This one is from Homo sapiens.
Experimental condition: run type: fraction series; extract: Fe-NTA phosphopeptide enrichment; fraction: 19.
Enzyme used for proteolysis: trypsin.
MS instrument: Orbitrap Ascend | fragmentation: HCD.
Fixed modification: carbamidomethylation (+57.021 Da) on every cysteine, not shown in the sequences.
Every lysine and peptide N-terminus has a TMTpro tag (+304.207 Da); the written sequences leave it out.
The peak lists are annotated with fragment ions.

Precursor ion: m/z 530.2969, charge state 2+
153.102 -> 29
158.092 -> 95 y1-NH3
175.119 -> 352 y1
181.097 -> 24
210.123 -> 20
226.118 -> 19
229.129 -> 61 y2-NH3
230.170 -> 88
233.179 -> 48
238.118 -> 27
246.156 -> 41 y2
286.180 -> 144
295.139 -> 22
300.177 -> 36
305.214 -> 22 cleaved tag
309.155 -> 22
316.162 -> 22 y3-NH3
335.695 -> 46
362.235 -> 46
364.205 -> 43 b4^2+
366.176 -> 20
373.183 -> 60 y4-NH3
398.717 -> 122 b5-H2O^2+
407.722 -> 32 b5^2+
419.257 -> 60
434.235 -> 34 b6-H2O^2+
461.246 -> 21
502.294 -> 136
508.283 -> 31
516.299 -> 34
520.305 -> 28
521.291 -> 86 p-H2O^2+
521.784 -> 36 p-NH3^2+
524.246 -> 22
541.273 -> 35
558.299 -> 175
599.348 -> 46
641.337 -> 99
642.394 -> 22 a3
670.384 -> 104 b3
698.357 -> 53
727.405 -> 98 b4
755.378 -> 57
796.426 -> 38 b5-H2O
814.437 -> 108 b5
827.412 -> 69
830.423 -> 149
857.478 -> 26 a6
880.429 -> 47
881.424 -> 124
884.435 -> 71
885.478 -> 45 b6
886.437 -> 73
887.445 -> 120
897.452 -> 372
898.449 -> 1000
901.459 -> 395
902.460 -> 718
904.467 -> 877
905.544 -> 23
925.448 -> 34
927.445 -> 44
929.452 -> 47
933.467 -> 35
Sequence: HDLGSAR 85%
Elemental formula: C38[13C]7H75N13[15N]2O14 | Calculated monoisotopic mass: 1058.5793 Da | Precursor mass error: -0.1 ppm | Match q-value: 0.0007 | Organism: Homo sapiens | Observed mass: 1058.579 Da